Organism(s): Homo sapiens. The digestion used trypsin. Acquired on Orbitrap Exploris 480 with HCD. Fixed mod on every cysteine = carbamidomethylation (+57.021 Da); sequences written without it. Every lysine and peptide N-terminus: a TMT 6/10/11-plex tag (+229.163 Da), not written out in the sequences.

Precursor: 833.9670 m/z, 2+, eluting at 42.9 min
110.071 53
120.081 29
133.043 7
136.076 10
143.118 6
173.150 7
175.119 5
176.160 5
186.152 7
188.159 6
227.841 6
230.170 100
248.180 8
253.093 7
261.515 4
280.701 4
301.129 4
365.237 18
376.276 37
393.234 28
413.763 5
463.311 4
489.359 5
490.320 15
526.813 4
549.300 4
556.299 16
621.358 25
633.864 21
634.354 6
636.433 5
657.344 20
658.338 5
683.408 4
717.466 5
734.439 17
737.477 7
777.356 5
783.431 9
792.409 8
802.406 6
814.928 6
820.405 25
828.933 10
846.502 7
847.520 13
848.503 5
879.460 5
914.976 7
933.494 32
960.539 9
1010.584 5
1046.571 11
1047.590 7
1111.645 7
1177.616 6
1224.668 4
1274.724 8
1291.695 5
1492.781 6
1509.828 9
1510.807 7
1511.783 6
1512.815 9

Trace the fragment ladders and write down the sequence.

Given a precursor m/z of 833.9670 and a charge of 2+, the neutral mass equals 1665.919 Da.

y series, read from the C-terminus, beginning at water plus a proton (19.018):
y1 376.276: +357.258 = K(+229.16)
y2 490.320: +114.044 = N
y3 621.358: +131.038 = M
y4 734.439: +113.081 = L/I
y5 847.520: +113.081 = L/I
y6 1010.584: +163.064 = Y
y7 1111.645: +101.061 = T
y8 1274.724: +163.079 = Y
Interval from the last y ion to the full peptide (MH+): 392.20 = Y with the terminal +229.16

b ions read from the N-terminal end; the starting point is a proton (1.007):
b1 393.234: +392.227 = Y with the terminal +229.16
b2 556.299: +163.065 = Y
b3 657.344: +101.045 = T
b4 820.405: +163.061 = Y
b5 933.494: +113.089 = L/I
b6 1046.571: +113.077 = L/I
b7 1177.616: +131.045 = M
How far from the last b ion to MH+ minus water? 471.30 = perhaps K(+229.16) + N (order unknown)

The spectrum is assigned to YYTYLIMNK, calculated mass 1665.921 Da. The mass differences alone cannot distinguish L from I.

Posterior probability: 99%
Labelled peaks: 136.08: imm(Y); 230.17: whole tag; 365.24: a1; 376.28: y1; 393.23: b1; 490.32: y2; 556.30: b2; 621.36: y3; 657.34: b3; 734.44: y4; 792.41: a4; 802.41: b4-H2O; 820.41: b4; 847.52: y5; 933.49: b5; 1010.58: y6; 1046.57: b6; 1111.65: y7; 1177.62: b7; 1274.72: y8